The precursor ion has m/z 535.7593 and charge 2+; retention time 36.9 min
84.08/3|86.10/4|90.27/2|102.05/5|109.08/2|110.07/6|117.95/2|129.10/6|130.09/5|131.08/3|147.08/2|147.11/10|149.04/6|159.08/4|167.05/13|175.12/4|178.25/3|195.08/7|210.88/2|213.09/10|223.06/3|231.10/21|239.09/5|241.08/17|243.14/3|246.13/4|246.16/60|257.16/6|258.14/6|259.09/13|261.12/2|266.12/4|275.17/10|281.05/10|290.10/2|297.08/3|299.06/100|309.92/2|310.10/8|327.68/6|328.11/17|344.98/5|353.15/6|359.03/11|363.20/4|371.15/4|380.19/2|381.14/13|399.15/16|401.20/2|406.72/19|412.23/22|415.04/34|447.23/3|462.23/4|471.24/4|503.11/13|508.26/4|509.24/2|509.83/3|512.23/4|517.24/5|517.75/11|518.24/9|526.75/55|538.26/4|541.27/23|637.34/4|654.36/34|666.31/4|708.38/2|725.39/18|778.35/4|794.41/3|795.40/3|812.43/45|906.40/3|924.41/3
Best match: EESALEHQK
Certainty: very high, 99%
Modified residues: none
Calculated monoisotopic mass: 1069.5040 Da
Explained intensity: 51%
Cleavages seen: 8 of 8
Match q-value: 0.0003
Neutral mass: 1069.504 Da
Peak assignments: 84.08: imm(K-NH3), 86.10: imm(L/I), 102.05: a1, 110.07: imm(H), 129.10: y1-H2O, 130.09: y1-NH3, 131.08: internal SA-CO, 147.11: y1, 159.08: internal SA, 231.10: a2, 241.08: b2-H2O, 243.14: internal LE, 257.16: y2-H2O, 258.14: y2-NH3, 259.09: b2, 266.12: internal HQ, 275.17: y2, 327.68: y5++, 328.11: b3-H2O, 363.20: y6++, 380.19: internal LEH, 399.15: b4-H2O, 406.72: y7++, 412.23: y3, 462.23: y8-H2O++, 471.24: y8++, 512.23: b5-H2O, 526.75: prec-H2O++, 541.27: y4, 654.36: y5, 725.39: y6, 794.41: y7-H2O, 795.40: y7-NH3, 812.43: y7, 906.40: b8-H2O, 924.41: b8

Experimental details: Recorded for this sample: organism: Saccharomyces cerevisiae. Protease for the digest: trypsin. Fragmentation | HCD.